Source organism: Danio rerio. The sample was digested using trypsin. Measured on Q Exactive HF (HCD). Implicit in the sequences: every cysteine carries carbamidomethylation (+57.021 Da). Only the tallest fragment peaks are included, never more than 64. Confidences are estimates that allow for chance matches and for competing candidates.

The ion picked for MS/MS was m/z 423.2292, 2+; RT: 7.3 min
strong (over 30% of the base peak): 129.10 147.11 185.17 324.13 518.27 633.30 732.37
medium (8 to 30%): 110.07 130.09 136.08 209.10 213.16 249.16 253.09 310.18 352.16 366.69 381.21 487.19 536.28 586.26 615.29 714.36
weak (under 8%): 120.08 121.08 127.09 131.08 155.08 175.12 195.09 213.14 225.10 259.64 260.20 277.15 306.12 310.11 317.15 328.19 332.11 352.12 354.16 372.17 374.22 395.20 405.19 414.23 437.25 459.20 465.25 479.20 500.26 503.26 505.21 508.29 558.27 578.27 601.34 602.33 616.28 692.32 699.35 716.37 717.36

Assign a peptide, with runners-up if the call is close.
IVDHAYK
Match probability: 95%
Alternatives: LVDHAYK (confidence 5%)

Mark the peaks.
110.07 -> Imm-H; 129.10 -> y1-H2O; 130.09 -> y1-NH3; 136.08 -> Imm-Y; 147.11 -> y1; 185.17 -> a2; 209.10 -> int HA; 213.16 -> b2; 225.10 -> int DH-CO; 253.09 -> int DH; 259.64 -> y4²⁺; 310.18 -> y2; 317.15 -> y5²⁺; 324.13 -> int DHA; 328.19 -> b3; 352.16 -> int VDH; 366.69 -> y6²⁺; 372.17 -> int HAY; 381.21 -> y3; 414.23 -> p-H2O²⁺; 437.25 -> a4; 465.25 -> b4; 487.19 -> int DHAY; 500.26 -> y4-H2O; 508.29 -> a5; 518.27 -> y4; 536.28 -> b5; 615.29 -> y5-H2O; 616.28 -> y5-NH3; 633.30 -> y5; 699.35 -> b6; 714.36 -> y6-H2O; 732.37 -> y6

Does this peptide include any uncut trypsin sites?
No missed sites.

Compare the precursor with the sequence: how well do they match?
The error is -0.5 ppm relative to the theoretical m/z of 423.2294.

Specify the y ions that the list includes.
y1, y2, y3, y4, y5 and y6.

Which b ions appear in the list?
b2, b3, b4, b5 and b6.